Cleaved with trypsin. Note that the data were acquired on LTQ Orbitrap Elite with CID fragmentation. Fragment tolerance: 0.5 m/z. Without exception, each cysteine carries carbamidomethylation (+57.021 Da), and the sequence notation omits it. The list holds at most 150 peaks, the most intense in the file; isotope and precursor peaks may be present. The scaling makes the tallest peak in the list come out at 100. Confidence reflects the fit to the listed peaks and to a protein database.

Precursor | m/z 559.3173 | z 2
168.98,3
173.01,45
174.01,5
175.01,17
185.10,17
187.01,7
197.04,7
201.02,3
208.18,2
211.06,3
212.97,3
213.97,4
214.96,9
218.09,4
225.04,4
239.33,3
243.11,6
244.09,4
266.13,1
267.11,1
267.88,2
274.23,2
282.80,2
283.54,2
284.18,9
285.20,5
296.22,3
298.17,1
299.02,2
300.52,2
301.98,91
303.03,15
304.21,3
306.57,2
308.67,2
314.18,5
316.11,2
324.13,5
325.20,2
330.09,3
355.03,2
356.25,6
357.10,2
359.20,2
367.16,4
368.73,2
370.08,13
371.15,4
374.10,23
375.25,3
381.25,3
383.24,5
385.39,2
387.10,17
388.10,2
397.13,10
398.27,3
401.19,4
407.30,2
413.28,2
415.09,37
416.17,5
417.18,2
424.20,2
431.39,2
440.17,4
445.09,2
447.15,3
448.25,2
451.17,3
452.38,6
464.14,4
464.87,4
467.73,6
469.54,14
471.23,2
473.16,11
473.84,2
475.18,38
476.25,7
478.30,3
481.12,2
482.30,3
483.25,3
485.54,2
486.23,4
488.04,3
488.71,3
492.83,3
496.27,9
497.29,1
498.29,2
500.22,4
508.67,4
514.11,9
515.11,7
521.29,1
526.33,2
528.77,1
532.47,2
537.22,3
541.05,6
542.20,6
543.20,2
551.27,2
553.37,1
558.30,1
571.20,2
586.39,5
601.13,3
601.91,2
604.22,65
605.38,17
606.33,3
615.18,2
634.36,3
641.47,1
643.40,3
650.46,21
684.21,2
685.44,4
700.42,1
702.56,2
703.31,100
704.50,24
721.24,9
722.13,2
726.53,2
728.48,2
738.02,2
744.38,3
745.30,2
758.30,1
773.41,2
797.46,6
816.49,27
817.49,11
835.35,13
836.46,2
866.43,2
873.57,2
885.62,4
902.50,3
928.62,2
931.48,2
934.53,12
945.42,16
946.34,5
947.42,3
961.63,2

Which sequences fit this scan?
TAEIVETAKR
Estimated probability: 0.99

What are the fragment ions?
703.31 = y6, 301.98 = b3, 604.22 = y5, 173.01 = b2, 475.18 = y4, 415.09 = b4, 816.49 = y7, 704.50 = y6 13C, 374.10 = y3, 175.01 = y1, 387.10 = a4, 605.38 = y5 13C, 945.42 = y8, 817.49 = y7 13C, 473.16 = y8 2+, 397.13 = b4-H2O, 514.11 = b5, 476.25 = y4 13C, 946.34 = y8 13C, 416.17 = b4 13C, 375.25 = y3 13C, 398.27 = b4-H2O 13C

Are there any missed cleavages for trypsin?
1: after K9.

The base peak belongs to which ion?
The identity of the m/z 703.31 peak is y6: the last 6 residues (VETAKR), charge 1+.

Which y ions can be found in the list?
y1, y3, y4, y5, y6, y7 and y8.

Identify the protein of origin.
Small ribosomal subunit protein uS10 (rpsJ, P0A7R7), residues 22 to 31.